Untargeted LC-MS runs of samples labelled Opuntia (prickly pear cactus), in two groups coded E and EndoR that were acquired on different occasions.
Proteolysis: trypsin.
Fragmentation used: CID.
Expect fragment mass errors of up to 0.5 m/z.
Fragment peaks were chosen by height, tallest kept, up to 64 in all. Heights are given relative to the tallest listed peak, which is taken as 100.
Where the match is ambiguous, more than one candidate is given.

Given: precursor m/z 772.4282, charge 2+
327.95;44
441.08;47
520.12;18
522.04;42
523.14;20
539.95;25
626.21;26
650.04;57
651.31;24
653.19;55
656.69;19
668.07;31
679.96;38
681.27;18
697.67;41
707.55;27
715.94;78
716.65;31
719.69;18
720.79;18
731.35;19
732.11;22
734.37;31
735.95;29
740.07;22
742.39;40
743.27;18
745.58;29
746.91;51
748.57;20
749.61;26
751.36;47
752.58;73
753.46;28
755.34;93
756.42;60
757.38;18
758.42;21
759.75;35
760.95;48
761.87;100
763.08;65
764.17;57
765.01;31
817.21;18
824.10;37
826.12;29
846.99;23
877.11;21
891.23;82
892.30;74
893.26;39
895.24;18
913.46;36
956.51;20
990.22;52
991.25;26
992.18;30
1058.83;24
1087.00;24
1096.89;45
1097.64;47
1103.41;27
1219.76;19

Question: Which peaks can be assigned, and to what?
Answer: y4 = 522.04; y5 = 650.04; y7 = 891.23; y8 = 990.22; y9 = 1103.41; y12²⁺ = 715.94; b4 = 441.08; b6 = 653.19; b8-NH3 = 877.11; y4 iso1 = 523.14; y8 iso1 = 991.25

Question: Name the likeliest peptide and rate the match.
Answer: IPDDLVQIQAYIR (99%)

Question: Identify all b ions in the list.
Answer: b4 and b6.